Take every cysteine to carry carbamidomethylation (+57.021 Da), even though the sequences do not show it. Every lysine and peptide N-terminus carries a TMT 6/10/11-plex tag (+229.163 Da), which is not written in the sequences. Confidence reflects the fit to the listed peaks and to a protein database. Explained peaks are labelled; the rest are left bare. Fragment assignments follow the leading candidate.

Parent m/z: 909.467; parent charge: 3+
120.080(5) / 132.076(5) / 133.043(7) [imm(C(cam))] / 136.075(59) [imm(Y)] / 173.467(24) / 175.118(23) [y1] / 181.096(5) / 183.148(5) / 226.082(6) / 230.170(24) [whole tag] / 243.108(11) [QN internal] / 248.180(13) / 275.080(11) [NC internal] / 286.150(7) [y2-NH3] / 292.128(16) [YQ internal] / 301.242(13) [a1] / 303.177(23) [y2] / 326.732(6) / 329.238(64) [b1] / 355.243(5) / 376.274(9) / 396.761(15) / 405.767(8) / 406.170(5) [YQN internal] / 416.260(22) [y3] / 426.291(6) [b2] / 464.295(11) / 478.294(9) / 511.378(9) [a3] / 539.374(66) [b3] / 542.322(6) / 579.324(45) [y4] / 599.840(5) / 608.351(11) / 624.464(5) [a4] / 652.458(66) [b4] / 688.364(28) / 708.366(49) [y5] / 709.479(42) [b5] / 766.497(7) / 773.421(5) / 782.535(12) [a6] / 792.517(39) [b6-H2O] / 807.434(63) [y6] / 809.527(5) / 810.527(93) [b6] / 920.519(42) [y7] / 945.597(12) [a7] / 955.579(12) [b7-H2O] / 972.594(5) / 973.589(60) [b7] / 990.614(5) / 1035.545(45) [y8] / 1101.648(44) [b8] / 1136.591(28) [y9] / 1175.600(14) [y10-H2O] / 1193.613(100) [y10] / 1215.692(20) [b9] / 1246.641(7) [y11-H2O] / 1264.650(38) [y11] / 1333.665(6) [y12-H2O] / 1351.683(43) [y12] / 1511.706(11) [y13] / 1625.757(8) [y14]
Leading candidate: VPILGTYQNCSAGTDIVEYIQR - secure
Mods: only the fixed ones
Theoretical neutral mass: 2725.3948 Da
Intensity explained: 86%
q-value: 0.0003
Protein match: Putative rho-GTPase-activating protein (CTHT_0029220, G0S834)
Location: 222-243
Organism: Chaetomium thermophilum
Precursor neutral mass: 2725.379 Da

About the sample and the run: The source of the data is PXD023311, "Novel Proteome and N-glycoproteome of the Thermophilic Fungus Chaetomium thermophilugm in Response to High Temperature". Material from Thermochaetoides thermophila was analysed. The sample: strain: CGMCC 3.17990; material: mycelium; medium: CCM medium; time: 3 days growth; temperature: 30, 50 and 55 °C mixed in one TMT set; fraction: 13. The peptides result from digestion with trypsin. Run on Q Exactive Plus, fragmented with HCD.